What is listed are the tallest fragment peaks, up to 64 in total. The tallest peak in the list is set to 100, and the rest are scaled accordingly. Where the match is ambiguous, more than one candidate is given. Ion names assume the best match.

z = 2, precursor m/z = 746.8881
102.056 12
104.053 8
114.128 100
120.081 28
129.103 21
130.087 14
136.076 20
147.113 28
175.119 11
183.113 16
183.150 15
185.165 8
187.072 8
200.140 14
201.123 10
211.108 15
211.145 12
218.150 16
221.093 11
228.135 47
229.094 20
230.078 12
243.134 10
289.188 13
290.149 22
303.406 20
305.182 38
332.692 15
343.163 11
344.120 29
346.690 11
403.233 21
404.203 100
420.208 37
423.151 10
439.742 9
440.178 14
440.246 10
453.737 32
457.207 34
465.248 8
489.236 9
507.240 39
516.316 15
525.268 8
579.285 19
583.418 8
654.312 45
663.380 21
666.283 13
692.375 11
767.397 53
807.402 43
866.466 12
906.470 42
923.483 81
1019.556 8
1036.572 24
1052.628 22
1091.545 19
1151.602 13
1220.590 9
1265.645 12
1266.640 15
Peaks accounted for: y1 at 147.11 | y3 at 305.18 | y4 at 420.21 | y5 at 507.24 | y6 at 654.31 | y7 at 767.40 | y8 at 866.47 | y9 at 923.48 | y10 at 1036.57 | y11 at 1151.60 | y12 at 1265.65 | b2 at 228.14 | b4 at 457.21 | y1-H2O at 129.10 | y1-NH3 at 130.09 | y5-H2O at 489.24 | y9-NH3 at 906.47 | y9-NH3(2+) at 453.74 | y10-NH3 at 1019.56 | b2-NH3 at 211.11 | b4-NH3 at 440.18 | a2 at 200.14 | internal-NN at 229.09 | internal-ND at 230.08 | internal-NDL at 343.16 | internal-NND at 344.12 | imm(F) at 120.08 | y12 isotope at 1266.64
Rank 1: INNDLGVIFSN(deam)GTK 99%
Modifications: deamidation on N11 | Chemical formula: C65H105N17O23 | Monoisotopic mass: 1491.7569 Da | Error: +3.2 ppm | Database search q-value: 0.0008

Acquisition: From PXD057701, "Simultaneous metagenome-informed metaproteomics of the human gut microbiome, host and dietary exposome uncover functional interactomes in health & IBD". The study's record names Homo sapiens and Mus musculus. Proteins were digested with trypsin. The fragmentation method was HCD.